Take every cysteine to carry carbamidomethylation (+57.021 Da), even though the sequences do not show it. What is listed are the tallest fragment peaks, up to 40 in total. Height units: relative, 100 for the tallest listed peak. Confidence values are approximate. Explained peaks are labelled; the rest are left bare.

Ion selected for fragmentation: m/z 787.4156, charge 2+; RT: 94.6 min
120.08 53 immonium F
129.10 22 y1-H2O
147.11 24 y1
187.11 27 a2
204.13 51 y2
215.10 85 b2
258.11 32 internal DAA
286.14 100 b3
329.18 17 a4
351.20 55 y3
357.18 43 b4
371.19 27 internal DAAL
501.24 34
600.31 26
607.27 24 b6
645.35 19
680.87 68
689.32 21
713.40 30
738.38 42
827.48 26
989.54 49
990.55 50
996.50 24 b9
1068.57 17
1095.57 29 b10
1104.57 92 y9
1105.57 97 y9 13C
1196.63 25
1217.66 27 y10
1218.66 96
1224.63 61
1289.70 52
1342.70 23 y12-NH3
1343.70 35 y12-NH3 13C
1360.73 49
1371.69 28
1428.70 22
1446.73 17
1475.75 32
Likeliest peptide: VDAALDYLLVQFGK plus a sodium ion in place of a proton (+21.982 Da), site not determined 0.90
Source protein: Transaldolase (SMACR_05032, A0A8S9A325) | Taxon: Sordaria macrospora

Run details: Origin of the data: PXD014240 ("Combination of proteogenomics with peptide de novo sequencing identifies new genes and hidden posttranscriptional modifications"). The sample originates from Sordaria macrospora. Conditions of this sample: strain: R19027 (wild type); genotype: wild type; genome: PRJNA391581; material: mycelium; time: 7 days; medium: BMM liquid medium; method: trypsin digestion, pH 8. Proteolytic enzyme: trypsin.